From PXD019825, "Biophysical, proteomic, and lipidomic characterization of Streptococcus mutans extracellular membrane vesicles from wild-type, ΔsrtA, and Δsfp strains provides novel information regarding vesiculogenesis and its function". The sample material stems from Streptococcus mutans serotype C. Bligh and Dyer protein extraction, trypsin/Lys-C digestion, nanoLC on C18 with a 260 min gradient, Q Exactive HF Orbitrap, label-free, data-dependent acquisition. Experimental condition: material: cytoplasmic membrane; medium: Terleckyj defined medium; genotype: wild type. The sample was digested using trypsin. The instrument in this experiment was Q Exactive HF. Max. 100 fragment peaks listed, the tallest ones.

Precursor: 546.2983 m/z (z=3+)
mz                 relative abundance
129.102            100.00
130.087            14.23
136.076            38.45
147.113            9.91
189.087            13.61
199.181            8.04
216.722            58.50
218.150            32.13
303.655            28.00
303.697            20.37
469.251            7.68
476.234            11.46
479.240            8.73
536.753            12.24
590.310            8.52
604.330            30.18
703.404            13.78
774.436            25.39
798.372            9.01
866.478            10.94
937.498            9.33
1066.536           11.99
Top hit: SEKLIEYAVKEEAK
Reliability: high, 99%
Also possible: none found
Calculated mass: 1635.8720 Da
Explained intensity: 68%
Bond coverage: 9 of 13
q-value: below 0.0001
Protein's organism: Streptococcus mutans
Marked peaks:
- y1-18, 129.102
- y1-17, 130.087
- Y immonium, 136.076
- y1, 147.113
- a2, 189.087
- y2, 218.150
- y8^2, 469.251
- y4, 476.234
- y10^2, 590.310
- y5, 604.330
- y6, 703.404
- y7, 774.436
- y8, 937.498
- y9, 1066.536